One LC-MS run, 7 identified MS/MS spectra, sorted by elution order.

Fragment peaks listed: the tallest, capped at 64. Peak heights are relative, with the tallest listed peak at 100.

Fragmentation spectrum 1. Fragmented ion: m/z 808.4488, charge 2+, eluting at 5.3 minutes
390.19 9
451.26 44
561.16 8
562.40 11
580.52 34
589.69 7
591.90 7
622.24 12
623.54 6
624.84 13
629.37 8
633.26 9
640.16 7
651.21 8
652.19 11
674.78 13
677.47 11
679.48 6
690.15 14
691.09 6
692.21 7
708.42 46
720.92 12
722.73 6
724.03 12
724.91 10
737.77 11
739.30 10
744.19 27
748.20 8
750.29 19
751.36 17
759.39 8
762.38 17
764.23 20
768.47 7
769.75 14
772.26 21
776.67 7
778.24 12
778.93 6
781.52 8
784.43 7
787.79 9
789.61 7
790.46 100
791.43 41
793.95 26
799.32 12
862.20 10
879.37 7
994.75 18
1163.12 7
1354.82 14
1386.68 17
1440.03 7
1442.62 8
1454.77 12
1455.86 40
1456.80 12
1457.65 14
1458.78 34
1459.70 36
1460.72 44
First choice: [TMTpro]-K[TMTpro]QESSGESR, 0.90
Molecular formula: C54[13C]14H116N16[15N]4O24; Organism: Mus musculus; Measured neutral mass: 1614.883 Da
Fragment matches:
ion	m/z
y6	622.24
y8	879.37
b1	737.77
b3	994.75
b7	1354.82
precursor-H2O++	799.32

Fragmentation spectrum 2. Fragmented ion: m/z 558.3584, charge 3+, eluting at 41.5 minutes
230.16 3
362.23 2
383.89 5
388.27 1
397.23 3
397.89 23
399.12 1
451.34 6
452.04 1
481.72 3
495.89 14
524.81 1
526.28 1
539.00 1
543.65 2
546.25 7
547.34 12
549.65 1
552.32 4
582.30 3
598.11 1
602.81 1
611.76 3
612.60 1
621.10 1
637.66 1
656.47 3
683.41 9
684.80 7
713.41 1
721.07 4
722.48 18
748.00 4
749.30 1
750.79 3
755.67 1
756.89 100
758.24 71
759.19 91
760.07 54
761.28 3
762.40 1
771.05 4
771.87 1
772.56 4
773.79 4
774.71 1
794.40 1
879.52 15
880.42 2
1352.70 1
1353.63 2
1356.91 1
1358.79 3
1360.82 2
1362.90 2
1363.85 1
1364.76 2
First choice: [TMTpro]-GK[TMTpro]PVTMK[TMTpro], 0.90
Molecular formula: C57[13C]21H136N12[15N]6O18S; Measured neutral mass: 1672.053 Da
Fragment matches:
ion	m/z
y1	451.34
y2	582.30
y3	683.41
y5	879.52
y6++	656.47
b2++	397.89
b4++	495.89
b5++	546.25
b6++	611.76
y5 isotope	880.42

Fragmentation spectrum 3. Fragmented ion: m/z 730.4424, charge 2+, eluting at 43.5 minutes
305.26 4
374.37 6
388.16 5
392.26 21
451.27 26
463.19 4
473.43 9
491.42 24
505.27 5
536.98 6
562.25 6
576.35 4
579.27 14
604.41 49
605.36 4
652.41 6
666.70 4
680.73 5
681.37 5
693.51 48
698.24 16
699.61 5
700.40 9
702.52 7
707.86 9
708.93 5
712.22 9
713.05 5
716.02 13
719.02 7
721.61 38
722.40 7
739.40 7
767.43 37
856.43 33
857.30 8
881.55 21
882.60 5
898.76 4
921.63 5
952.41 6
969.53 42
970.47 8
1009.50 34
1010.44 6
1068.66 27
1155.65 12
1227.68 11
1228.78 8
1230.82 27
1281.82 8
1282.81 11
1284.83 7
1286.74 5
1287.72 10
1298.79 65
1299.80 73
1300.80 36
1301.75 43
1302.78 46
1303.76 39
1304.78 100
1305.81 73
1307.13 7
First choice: [TMTpro]-SVLYNQK[TMTpro], 0.99
Molecular formula: C54[13C]14H112N12[15N]4O18; Organism: Mus musculus; Measured neutral mass: 1458.870 Da
Fragment matches:
ion	m/z
y1	451.27
y2	579.27
y3	693.51
y4	856.43
y5	969.53
y6	1068.66
b1	392.26
b2	491.42
b3	604.41
b4	767.43
b5	881.55
b6	1009.50
y2-NH3	562.25
b2-H2O	473.43
a2	463.19
a3	576.35
a4	739.40
precursor-H2O++	721.61
b3 isotope	605.36
y4 isotope	857.30
b5 isotope	882.60
y5 isotope	970.47
b6 isotope	1010.44

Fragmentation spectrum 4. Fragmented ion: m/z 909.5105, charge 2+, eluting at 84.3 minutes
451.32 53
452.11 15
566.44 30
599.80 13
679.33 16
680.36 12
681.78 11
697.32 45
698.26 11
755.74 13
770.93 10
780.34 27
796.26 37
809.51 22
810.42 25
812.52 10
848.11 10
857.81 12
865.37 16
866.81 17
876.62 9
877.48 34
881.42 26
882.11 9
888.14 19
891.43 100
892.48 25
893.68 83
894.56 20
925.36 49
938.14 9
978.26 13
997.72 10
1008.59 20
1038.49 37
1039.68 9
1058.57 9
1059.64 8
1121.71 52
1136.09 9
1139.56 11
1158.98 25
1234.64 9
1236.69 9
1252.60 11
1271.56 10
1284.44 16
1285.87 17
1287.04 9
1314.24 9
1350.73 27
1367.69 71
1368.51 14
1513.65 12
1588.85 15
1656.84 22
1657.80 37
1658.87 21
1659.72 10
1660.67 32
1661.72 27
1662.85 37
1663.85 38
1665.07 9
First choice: [TMTpro]-YNDIDLTIDK[TMTpro], 0.99
Molecular formula: C69[13C]14H134N14[15N]4O26; Organism: Mus musculus; Measured neutral mass: 1817.006 Da
Fragment matches:
ion	m/z
y1	451.32
y2	566.44
y4	780.34
y5	893.68
y6	1008.59
y7	1121.71
y8	1236.69
y9	1350.73
b3	697.32
b4	810.42
b5	925.36
b6	1038.49
b7	1139.56
b8	1252.60
b9	1367.69
b8-H2O	1234.64
b3-H2O or y3	679.33
b3 isotope	698.26
y5 isotope	894.56
b6 isotope	1039.68
b9 isotope	1368.51

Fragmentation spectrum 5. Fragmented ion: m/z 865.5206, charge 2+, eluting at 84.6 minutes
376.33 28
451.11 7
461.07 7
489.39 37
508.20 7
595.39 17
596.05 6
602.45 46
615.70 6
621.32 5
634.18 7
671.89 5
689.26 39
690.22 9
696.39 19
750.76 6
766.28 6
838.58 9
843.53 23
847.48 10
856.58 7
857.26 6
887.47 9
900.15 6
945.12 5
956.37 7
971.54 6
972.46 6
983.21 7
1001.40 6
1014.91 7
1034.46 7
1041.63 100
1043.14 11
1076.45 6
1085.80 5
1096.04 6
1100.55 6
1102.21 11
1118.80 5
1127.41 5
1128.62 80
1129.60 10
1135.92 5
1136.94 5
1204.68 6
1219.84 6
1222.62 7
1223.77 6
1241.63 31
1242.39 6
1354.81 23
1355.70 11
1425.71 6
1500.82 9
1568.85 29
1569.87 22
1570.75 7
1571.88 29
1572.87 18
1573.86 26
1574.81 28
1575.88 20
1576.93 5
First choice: [TMTpro]-ALLSPTFTSGK[TMTpro], 0.99
Molecular formula: C67[13C]14H134N14[15N]4O22; Measured neutral mass: 1729.027 Da
Fragment matches:
ion	m/z
y3	595.39
y4	696.39
y5	843.53
y7	1041.63
y8	1128.62
y9	1241.63
y9++	621.32
y10	1354.81
b1	376.33
b2	489.39
b3	602.45
b6	887.47
b9	1222.62
b9-H2O	1204.68
precursor-H2O++	856.58
y8 isotope	1129.60
y10 isotope	1355.70

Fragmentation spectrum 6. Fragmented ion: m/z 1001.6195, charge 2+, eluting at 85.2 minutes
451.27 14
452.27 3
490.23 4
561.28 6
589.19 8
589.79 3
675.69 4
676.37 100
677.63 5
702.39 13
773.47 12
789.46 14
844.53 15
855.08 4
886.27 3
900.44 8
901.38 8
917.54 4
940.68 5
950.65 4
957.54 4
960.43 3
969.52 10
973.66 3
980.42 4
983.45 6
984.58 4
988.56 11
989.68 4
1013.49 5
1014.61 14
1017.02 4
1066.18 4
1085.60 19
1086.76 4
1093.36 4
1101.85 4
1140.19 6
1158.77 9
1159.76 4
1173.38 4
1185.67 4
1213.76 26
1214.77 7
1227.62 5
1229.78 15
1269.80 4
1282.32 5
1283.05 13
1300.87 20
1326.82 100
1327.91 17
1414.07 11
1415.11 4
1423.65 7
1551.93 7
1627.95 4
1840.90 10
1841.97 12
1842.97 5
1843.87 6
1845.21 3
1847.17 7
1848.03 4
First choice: [TMTpro]-ANVIAAGLAQIPQK[TMTpro], 0.99
Molecular formula: C78[13C]14H158N20[15N]4O24; Organism: Mus musculus; Measured neutral mass: 2001.224 Da
Fragment matches:
ion	m/z
y1	451.27
y3	676.37
y4	789.46
y5	917.54
y6	988.56
y8	1158.77
y9	1229.78
y10	1300.87
b2	490.23
b3	589.19
b4	702.39
b5	773.47
b6	844.53
b8	1014.61
b9	1085.60
b10	1213.76
b11	1326.82
b13	1551.93
y5-NH3	900.44
a10	1185.67
y1 isotope	452.27
y6 isotope	989.68
b9 isotope	1086.76
y8 isotope	1159.76
b10 isotope	1214.77
b11 isotope	1327.91

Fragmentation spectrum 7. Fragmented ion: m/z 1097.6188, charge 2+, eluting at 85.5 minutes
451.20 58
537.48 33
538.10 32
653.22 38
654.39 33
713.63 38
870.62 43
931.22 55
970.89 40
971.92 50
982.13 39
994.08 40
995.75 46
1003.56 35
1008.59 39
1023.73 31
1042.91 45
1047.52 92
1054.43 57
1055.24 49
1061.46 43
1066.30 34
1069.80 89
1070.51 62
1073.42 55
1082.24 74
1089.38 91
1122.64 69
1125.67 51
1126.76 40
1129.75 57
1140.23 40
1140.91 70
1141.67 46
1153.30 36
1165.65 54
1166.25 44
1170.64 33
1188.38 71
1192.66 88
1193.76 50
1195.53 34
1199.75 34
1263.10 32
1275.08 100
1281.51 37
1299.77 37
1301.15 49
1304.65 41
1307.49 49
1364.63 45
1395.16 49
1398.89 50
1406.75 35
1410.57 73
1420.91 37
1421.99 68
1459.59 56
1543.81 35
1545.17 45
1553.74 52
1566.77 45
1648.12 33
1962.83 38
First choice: [TMTpro]-YSSPTTIATVMSLSK[TMTpro], 0.90
Molecular formula: C85[13C]14H166N18[15N]4O30S; Organism: Mus musculus; Measured neutral mass: 2193.223 Da
Fragment matches:
ion	m/z
y1	451.20
y7	1069.80
y8	1140.91
b7	1054.43
b8	1125.67
b12	1543.81
b8 isotope	1126.76

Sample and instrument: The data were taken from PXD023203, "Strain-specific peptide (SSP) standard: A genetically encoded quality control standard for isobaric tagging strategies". The biological material was derived from Mus musculus. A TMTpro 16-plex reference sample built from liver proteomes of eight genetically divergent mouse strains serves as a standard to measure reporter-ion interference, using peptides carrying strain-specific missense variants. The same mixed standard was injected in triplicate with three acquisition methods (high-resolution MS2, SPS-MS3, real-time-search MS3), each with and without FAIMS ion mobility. Sample conditions: material: liver; mixed channels: liver from 8 mouse strains (129S1/SvImJ, A/J, C57BL/6J, CAST/EiJ, NOD/ShiLtJ, NZO/HlLtJ, PWK/PhJ, WSB/EiJ). Proteins were cut into peptides with trypsin. Instrument = Orbitrap Eclipse; fragmentation = CID. The fragment scans are low resolution (about ±0.5 m/z).